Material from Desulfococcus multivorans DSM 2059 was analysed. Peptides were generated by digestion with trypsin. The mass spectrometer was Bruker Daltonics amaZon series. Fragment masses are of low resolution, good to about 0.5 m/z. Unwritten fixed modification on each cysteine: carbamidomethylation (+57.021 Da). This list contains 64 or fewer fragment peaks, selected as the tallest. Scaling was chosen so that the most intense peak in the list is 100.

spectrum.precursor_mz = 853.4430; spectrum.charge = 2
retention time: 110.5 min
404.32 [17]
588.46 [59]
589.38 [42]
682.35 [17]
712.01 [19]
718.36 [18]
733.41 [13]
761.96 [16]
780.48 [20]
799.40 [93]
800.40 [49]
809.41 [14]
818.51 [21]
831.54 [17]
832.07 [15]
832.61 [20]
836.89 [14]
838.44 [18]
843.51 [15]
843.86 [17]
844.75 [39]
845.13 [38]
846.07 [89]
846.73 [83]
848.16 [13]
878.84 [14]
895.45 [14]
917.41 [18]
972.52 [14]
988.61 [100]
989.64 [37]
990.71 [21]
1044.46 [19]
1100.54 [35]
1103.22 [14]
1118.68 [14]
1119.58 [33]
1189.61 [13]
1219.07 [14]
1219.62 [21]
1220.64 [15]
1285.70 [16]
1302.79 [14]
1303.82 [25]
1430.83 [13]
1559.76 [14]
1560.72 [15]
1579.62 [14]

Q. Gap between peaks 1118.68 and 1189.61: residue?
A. Observed 70.93, residue mass 71.04, matched to alanine (A).

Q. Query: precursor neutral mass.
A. Neutral mass = 2 × (m/z − 1.00728) = 1704.871 Da.

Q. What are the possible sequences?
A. AITAMTEGITEALKEK (confidence 99%)

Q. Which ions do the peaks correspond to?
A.
988.61	y9
588.46	y5
844.75	precursor-H2O²⁺
1100.54	b11-H2O
818.51	y7
780.48	b15²⁺
718.36	b7
404.32	y3
1560.72	b15 iso1
1302.79	b13
1559.76	b15
1118.68	b11
1430.83	b14
1189.61	b12

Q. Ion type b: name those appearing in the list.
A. b7, b11, b12, b13, b14 and b15.

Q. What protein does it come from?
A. Histone family protein DNA-binding protein (dsmv_3416, S7UK68), residues 24 to 39.

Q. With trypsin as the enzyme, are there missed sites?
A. The peptide has 1, after K14.